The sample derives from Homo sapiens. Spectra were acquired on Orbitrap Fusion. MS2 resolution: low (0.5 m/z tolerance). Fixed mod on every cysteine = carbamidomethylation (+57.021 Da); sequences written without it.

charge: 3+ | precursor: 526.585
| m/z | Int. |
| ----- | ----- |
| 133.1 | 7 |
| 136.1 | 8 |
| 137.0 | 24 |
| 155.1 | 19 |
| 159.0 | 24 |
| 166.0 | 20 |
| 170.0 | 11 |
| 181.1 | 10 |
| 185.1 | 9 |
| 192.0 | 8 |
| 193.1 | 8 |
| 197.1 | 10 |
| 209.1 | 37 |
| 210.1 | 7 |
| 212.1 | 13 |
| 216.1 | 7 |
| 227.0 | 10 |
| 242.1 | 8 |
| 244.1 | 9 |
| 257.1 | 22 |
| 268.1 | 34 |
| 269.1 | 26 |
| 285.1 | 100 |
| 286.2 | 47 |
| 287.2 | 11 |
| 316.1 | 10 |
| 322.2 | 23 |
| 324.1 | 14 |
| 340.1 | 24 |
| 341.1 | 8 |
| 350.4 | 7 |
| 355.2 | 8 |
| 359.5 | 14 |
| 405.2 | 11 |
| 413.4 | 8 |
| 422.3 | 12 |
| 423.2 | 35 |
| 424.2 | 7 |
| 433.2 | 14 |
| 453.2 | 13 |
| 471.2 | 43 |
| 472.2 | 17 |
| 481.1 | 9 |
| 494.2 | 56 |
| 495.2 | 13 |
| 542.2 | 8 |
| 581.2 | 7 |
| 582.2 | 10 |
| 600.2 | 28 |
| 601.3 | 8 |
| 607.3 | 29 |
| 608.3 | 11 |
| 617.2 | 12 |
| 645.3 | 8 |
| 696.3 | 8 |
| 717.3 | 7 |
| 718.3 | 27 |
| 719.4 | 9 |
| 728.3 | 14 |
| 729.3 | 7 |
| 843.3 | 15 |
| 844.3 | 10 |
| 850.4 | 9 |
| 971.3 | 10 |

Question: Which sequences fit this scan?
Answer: FHWEQDQIAHMK(+8)
Estimated confidence: 0.99
Next best: n/a

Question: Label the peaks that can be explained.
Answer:
155.1 y1
286.2 y2
423.2 y3
212.1 y3++
494.2 y4
607.3 y5
850.4 y7
285.1 b2
471.2 b3
600.2 b4
728.3 b5
843.3 b6
422.3 b6++
971.3 b7
268.1 y2-H2O
405.2 y3-H2O
718.3 y6-NH3
453.2 b3-H2O
582.2 b4-H2O
413.4 b6-H2O++
257.1 a2
159.0 imm W
424.2 y3 isotope
472.2 b3 isotope
495.2 y4 isotope
601.3 b4 isotope
608.3 y5 isotope
719.4 y6-NH3 isotope
729.3 b5 isotope
844.3 b6 isotope